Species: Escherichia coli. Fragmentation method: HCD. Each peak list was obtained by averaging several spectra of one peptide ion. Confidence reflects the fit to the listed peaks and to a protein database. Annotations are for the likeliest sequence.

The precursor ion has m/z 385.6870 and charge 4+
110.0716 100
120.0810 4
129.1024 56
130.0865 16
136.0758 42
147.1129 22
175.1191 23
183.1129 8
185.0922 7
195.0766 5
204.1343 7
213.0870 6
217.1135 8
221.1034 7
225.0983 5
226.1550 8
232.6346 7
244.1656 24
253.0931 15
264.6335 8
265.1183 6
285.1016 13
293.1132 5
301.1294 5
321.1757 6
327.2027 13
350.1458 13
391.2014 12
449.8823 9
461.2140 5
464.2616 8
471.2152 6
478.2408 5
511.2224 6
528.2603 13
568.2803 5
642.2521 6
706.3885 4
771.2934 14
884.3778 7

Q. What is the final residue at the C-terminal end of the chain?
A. K = lysine.

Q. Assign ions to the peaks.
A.
110.0716  Imm-H
129.1024  y1-H2O
130.0865  y1-NH3
136.0758  Imm-Y
147.1129  y1
185.0922  internal-PD-CO
213.0870  internal-PD
225.0983  internal-DH-CO
226.1550  b2
232.6346  y4-CH4SO++
244.1656  y2
253.0931  internal-DH
264.6335  y4++
265.1183  internal-YE-CO
285.1016  internal-HM(+15.99)
293.1132  internal-YE
301.1294  internal-HY
321.1757  y5++
327.2027  y3-CH4SO
350.1458  internal-PDH
391.2014  y3
461.2140  b4-NH3
464.2616  y4-CH4SO
471.2152  y11+++
478.2408  b4
528.2603  y4
642.2521  internal-PDHYE
706.3885  y6-CH4SO
771.2934  internal-PDHYEE

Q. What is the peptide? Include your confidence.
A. KPDHYEEIHM(+15.99)PK
Posterior probability: 99%